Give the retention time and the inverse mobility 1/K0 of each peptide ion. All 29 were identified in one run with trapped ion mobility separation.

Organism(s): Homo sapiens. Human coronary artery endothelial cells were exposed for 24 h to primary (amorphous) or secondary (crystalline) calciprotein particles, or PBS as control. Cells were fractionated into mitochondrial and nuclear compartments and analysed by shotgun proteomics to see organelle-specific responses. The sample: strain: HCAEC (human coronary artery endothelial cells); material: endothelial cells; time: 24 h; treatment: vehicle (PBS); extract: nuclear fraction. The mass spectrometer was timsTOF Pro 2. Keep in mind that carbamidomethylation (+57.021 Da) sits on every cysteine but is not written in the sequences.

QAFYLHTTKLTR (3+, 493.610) RT 16.5 min; 1/K0 = 0.825
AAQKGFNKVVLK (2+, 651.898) RT 10.0 min; 1/K0 = 0.987
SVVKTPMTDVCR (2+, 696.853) RT 15.3 min; 1/K0 = 0.978
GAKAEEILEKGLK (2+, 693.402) RT 17.1 min; 1/K0 = 1.019
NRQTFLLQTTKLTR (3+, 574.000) RT 20.7 min; 1/K0 = 0.875
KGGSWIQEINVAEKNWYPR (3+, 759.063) RT 38.2 min; 1/K0 = 1.006
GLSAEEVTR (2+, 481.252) RT 12.4 min; 1/K0 = 0.797
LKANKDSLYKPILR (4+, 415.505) RT 14.9 min; 1/K0 = 0.779
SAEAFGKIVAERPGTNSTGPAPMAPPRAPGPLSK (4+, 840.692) RT 30.0 min; 1/K0 = 1.053
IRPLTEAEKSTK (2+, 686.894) RT 8.6 min; 1/K0 = 1.028
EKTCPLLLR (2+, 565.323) RT 17.0 min; 1/K0 = 0.890
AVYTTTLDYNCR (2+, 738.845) RT 21.7 min; 1/K0 = 1.000
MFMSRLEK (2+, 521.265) RT 15.1 min; 1/K0 = 0.889
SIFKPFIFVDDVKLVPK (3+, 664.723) RT 46.3 min; 1/K0 = 0.952
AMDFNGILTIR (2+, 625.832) RT 43.1 min; 1/K0 = 0.930
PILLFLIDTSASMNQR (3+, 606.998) RT 51.8 min; 1/K0 = 0.924
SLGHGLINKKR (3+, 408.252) RT 7.6 min; 1/K0 = 0.736
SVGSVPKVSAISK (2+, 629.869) RT 15.7 min; 1/K0 = 0.975
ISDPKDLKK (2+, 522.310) RT 7.8 min; 1/K0 = 0.872
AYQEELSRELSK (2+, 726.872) RT 17.2 min; 1/K0 = 1.025
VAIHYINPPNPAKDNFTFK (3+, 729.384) RT 31.5 min; 1/K0 = 0.912
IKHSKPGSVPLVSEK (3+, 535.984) RT 9.1 min; 1/K0 = 0.858
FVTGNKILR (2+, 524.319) RT 14.4 min; 1/K0 = 0.889
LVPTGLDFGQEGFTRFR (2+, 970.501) RT 41.0 min; 1/K0 = 1.225
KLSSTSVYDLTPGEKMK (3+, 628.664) RT 19.9 min; 1/K0 = 0.894
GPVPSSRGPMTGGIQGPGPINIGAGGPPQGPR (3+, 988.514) RT 33.2 min; 1/K0 = 1.005
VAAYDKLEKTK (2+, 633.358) RT 9.0 min; 1/K0 = 0.975
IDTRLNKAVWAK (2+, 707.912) RT 16.9 min; 1/K0 = 1.012
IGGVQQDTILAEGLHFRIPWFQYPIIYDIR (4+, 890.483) RT 52.6 min; 1/K0 = 1.031